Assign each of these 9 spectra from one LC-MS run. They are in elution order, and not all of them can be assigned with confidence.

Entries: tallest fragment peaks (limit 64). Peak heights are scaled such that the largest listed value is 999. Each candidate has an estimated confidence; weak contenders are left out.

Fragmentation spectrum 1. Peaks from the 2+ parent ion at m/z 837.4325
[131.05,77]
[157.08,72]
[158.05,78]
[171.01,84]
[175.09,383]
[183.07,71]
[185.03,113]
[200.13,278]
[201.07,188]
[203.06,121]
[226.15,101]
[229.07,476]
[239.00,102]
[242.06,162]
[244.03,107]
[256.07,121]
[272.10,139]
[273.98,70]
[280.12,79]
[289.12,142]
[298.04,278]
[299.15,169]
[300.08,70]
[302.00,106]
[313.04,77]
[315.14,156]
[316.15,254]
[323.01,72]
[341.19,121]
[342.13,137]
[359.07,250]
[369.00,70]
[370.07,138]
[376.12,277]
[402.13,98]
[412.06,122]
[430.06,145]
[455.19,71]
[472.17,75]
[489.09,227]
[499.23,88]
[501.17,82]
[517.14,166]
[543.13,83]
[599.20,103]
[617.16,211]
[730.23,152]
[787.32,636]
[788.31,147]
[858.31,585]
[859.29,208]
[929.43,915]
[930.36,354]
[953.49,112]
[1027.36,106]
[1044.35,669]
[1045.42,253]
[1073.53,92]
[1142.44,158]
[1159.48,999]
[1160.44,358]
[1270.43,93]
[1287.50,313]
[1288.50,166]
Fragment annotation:
* 175.09 = y1
* 289.12 = y2
* 376.12 = y3
* 489.09 = y4
* 617.16 = y5
* 730.23 = y6
* 787.32 = y7
* 858.31 = y8
* 929.43 = y9
* 1044.35 = y10
* 1159.48 = y11
* 1287.50 = y12
* 229.07 = b2
* 316.15 = b3
* 157.08 = y1-H2O
* 158.05 = y1-NH3
* 272.10 = y2-NH3
* 472.17 = y4-NH3
* 599.20 = y5-H2O
* 1027.36 = y10-NH3
* 1142.44 = y11-NH3
* 298.04 = b3-H2O
* 369.00 = b4-H2O
* 370.07 = b4-NH3
* 359.07 = a4 or y3-NH3
* 788.31 = y7 13C
* 859.29 = y8 13C
* 930.36 = y9 13C
* 1045.42 = y10 13C
* 1160.44 = y11 13C
* 1288.50 = y12 13C
Candidate: IN[+0.9840]SAKDDAAGLQISNR (prob. 0.95)

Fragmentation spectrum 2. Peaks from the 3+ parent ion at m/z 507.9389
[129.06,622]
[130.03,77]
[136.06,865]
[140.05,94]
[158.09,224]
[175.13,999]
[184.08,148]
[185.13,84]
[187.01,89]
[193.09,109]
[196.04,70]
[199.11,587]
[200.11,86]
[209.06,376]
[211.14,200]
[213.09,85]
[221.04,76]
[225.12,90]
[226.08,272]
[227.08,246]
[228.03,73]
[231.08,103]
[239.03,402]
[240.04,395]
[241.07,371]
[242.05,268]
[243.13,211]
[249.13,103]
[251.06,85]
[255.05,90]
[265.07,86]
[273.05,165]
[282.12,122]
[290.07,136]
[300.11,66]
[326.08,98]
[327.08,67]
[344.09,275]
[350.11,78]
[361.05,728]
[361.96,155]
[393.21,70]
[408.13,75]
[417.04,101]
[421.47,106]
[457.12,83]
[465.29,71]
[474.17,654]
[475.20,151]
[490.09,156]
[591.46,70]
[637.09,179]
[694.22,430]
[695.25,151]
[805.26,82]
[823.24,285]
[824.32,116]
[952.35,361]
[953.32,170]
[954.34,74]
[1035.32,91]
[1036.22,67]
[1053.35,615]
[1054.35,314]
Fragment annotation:
* 175.13 = y1
* 290.07 = y2
* 361.05 = y3
* 474.17 = y4
* 637.09 = y5
* 694.22 = y6
* 823.24 = y7
* 952.35 = y8
* 1053.35 = y9
* 591.46 = y10++
* 350.11 = b6++
* 457.12 = y4-NH3
* 805.26 = y7-H2O
* 1035.32 = y9-H2O
* 209.06 = b2-H2O
* 199.11 = a2
* 136.06 = imm. Y
* 361.96 = y3 13C
* 475.20 = y4 13C
* 695.25 = y6 13C
* 824.32 = y7 13C
* 953.32 = y8 13C
* 1036.22 = y9-H2O 13C
* 1054.35 = y9 13C
Candidate: LLNKTEQ[+0.9840]GYIADR (prob. 0.95)

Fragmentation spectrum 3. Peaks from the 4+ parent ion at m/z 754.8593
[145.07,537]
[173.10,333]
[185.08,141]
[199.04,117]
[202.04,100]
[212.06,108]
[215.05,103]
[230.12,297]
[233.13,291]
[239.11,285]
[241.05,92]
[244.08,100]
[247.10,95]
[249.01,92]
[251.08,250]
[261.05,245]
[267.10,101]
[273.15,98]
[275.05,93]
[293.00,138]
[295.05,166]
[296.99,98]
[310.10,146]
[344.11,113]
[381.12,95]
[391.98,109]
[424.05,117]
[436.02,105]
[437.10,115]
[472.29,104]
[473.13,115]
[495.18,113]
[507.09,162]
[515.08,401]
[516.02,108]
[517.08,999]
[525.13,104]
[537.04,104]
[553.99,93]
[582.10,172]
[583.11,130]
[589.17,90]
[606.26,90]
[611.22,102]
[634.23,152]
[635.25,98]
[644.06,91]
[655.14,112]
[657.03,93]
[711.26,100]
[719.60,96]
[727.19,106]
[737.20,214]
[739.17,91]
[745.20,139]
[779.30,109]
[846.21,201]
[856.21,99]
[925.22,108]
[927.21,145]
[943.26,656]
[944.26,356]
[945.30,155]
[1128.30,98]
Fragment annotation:
* 310.10 = y2
* 381.12 = y3
* 495.18 = y4
* 582.10 = y5
* 745.20 = y6
* 846.21 = y7
* 943.26 = y8
* 472.29 = y8++
* 173.10 = b2
* 293.00 = y2-NH3
* 727.19 = y6-H2O
* 145.07 = a2
* 634.23 = a6
* 944.26 = y8 13C
Candidate: TATKPYYTM[+15.9949]EDVNN[+0.9840]DKAIPTYSNAYK picked at isotope +1 (prob. 0.45); TATKPYYTM[+15.9949]EDVN[+0.9840]NDKAIPTYSNAYK picked at isotope +1 (prob. 0.45)

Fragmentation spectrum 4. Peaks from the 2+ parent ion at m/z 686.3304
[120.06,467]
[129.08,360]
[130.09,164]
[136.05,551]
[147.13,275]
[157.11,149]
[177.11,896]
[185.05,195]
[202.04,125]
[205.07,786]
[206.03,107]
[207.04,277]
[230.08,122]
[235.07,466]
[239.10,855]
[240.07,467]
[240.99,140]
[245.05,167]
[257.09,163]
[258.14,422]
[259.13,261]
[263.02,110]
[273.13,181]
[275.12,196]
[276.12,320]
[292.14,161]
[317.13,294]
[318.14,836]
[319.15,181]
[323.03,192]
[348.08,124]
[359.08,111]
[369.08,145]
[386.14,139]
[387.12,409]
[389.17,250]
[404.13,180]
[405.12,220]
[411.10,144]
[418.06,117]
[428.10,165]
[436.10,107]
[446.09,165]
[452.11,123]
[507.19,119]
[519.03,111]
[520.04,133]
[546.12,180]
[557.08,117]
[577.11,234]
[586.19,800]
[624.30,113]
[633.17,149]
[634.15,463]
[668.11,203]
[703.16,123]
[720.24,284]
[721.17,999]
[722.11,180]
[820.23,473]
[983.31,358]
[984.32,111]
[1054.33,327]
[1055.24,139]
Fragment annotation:
* 147.13 = y1
* 276.12 = y2
* 405.12 = y3
* 520.04 = y4
* 577.11 = y5
* 634.15 = y6
* 721.17 = y7
* 820.23 = y8
* 983.31 = y9
* 1054.33 = y10
* 205.07 = b2
* 318.14 = b3
* 389.17 = b4
* 129.08 = y1-H2O
* 258.14 = y2-H2O
* 387.12 = y3-H2O
* 703.16 = y7-H2O
* 633.17 = b6-H2O
* 720.24 = b7-H2O
* 177.11 = a2
* 120.06 = imm. F
* 136.05 = imm. Y
* 722.11 = y7 13C
* 984.32 = y9 13C
* 1055.24 = y10 13C
Candidate: GFIAYVSGGDEQ[+0.9840]K (prob. 0.70); other (prob. 0.30)

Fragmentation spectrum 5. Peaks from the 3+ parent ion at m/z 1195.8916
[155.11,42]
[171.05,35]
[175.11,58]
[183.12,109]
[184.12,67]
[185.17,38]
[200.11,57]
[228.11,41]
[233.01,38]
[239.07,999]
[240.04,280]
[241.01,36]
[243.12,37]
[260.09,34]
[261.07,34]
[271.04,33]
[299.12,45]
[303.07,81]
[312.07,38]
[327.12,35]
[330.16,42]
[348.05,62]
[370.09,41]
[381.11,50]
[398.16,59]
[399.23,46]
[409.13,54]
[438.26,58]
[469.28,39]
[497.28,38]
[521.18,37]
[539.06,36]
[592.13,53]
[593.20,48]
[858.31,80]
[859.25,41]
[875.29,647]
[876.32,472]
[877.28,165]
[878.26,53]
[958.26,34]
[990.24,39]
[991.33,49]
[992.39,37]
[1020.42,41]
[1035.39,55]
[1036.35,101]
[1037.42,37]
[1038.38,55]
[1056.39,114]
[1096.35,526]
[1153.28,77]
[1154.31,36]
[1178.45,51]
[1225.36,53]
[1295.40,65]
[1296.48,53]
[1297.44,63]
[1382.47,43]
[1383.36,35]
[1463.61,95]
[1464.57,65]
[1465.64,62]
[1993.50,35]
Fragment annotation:
* 175.11 = y1
* 303.07 = y2
* 592.13 = y4
* 875.29 = y6
* 438.26 = y6++
* 990.24 = y7
* 1153.28 = y8
* 1096.35 = y28+++
* 228.11 = b2
* 299.12 = b3
* 398.16 = b4
* 497.28 = b5
* 1035.39 = b10
* 1382.47 = b13
* 858.31 = y6-NH3
* 381.11 = b4-NH3
* 271.04 = a3
* 469.28 = a5
* 859.25 = y6-NH3 13C
* 1154.31 = y8 13C
* 1383.36 = b13 13C
Candidate: KVAVVC[+57.0215]YGGTPYSPITSSC[+57.0215]FDAAYDPWC[+57.0215]EKR picked at isotope +1 (prob. 0.99)

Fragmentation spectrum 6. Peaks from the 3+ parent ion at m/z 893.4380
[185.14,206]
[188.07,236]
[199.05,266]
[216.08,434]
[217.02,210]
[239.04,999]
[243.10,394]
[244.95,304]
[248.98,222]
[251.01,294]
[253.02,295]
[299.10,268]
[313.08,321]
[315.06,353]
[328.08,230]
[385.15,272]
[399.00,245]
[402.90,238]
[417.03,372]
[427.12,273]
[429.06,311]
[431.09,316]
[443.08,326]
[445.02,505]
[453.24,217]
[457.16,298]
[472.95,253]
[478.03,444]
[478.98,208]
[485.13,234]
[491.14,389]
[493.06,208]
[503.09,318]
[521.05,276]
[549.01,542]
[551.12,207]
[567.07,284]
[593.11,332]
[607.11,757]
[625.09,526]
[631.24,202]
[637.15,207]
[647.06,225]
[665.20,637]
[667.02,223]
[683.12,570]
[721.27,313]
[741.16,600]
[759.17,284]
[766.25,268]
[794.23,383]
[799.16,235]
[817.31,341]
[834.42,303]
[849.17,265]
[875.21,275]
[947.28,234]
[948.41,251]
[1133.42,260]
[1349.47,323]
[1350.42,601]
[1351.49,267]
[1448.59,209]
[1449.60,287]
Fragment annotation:
* 478.03 = y4
* 593.11 = y5
* 721.27 = y6
* 834.42 = y7
* 947.28 = y8
* 1133.42 = y10
* 567.07 = y10++
* 1349.47 = y12
* 1448.59 = y13
* 216.08 = b2
* 445.02 = b5
* 665.20 = b12++
* 766.25 = y14-H2O++
* 199.05 = b2-NH3
* 427.12 = b5-H2O
* 799.16 = b15-H2O++
* 188.07 = a2
* 244.95 = a3
Candidate: NTGATLYYDETVSEADIIKDMATR picked at isotope +1 (prob. 0.90)

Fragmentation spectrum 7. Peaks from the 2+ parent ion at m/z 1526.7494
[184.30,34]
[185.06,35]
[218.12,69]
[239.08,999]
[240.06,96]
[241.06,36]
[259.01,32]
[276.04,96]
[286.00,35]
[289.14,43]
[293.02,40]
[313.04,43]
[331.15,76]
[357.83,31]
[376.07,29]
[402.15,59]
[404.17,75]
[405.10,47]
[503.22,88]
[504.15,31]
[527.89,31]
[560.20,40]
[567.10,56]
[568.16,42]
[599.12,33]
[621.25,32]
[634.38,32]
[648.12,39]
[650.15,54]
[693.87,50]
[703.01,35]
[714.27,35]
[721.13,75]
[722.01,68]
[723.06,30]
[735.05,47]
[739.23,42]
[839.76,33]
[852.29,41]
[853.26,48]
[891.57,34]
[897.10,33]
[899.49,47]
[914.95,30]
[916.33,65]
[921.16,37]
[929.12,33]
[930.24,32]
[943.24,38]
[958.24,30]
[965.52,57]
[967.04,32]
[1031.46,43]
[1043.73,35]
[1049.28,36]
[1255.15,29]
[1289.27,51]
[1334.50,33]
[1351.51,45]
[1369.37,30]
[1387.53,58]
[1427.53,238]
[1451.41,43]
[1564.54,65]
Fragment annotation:
* 218.12 = y2
* 331.15 = y3
* 402.15 = y4
* 503.22 = y5
* 916.33 = y9
* 1031.46 = y10
* 276.04 = b2
* 404.17 = b3
* 567.10 = b4
* 739.23 = b6
* 852.29 = b7
* 1351.51 = b11
* 899.49 = y9-NH3
* 1387.53 = y13-NH3
* 650.15 = b5-H2O
* 721.13 = b6-H2O
* 1334.50 = b11-NH3
* 376.07 = a3
* 504.15 = y5 13C
Candidate: DC[+57.0215]QYTALLE[+14.0157]DKILAEDEDGNEITALAK (prob. 0.50); DC[+57.0215]QYTALLED[+14.0157]KILAEDEDGNEITALAK (prob. 0.20); DC[+57.0215]QYTALLEDKILAEDE[+14.0157]DGNEITALAK (prob. 0.05); other (prob. 0.25)
The doubt is over which residue is modified.

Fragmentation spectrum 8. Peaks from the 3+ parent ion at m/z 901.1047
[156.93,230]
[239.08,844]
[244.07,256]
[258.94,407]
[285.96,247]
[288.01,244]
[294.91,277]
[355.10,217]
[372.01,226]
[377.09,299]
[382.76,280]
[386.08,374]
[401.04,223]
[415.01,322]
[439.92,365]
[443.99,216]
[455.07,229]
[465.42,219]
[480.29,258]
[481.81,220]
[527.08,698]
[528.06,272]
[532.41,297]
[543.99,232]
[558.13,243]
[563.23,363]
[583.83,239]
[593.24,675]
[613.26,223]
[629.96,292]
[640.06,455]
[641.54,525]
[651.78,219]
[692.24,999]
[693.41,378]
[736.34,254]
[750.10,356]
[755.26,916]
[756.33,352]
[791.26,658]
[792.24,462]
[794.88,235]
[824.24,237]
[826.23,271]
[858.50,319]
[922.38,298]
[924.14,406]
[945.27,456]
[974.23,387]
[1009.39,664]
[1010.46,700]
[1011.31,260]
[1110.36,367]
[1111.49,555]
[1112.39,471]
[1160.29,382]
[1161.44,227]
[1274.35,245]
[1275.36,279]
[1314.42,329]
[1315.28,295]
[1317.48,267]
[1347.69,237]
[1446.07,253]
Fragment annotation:
* 377.09 = y3
* 593.24 = y5
* 692.24 = y6
* 791.26 = y7
* 922.38 = y8
* 1009.39 = y9
* 1110.36 = y10
* 1314.42 = y12
* 974.23 = y18++
* 527.08 = b4
* 755.26 = b6
* 1111.49 = b20++
* 156.93 = y1-H2O
* 824.24 = b7-H2O
* 386.08 = a3
* 528.06 = b4 13C
* 693.41 = y6 13C
* 756.33 = b6 13C
* 1315.28 = y12 13C
Candidate: RQEIIDSMGENNGFTSMVVLCTTR (prob. 0.99)

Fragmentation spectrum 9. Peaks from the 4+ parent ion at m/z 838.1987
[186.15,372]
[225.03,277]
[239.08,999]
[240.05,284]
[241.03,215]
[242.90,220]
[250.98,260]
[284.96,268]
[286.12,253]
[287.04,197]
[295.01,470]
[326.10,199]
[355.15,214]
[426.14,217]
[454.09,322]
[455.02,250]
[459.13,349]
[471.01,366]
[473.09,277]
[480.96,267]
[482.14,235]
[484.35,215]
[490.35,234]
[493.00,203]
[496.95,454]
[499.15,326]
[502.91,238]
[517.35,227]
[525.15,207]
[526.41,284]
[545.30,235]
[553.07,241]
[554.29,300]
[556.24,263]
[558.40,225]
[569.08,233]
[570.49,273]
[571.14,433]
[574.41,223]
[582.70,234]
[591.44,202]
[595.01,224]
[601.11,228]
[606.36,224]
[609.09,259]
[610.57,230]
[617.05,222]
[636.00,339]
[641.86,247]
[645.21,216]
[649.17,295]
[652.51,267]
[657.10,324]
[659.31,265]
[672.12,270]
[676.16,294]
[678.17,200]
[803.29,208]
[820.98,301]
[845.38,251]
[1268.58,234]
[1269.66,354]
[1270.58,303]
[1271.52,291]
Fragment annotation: no assignments
Candidate: unassigned

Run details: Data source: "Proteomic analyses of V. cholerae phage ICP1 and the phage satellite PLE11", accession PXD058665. Species in the dataset: Vibrio cholerae O1 biovar El Tor str. N16961 and Vibrio phage ICP1_2006_E. The study asks whether the phage satellite PLE11 builds hybrid tails from its own and ICP1 phage tail proteins. Purified virions from ICP1 infection of PLE-negative Vibrio cholerae (ICP1 virions) and of PLE11-positive V. cholerae (PLE11 virions) were analysed by gel-based proteomics to find their structural protein composition. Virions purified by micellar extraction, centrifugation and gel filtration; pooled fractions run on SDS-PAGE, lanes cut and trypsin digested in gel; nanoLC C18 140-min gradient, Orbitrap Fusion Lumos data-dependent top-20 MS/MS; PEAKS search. Sample details: strain: ICP1_2006_Dha_E deltaCRISPR deltacas2-3; material: purified ICP1 virions; genotype: PLE-negative host; treatment: infection with ICP1_2006_Dha_E deltaCRISPR deltacas2-3 at MOI 2.5. Peptides were produced with trypsin as the protease. Instrument: Orbitrap Fusion Lumos, HCD. The fragment scans are low resolution (about ±0.5 m/z).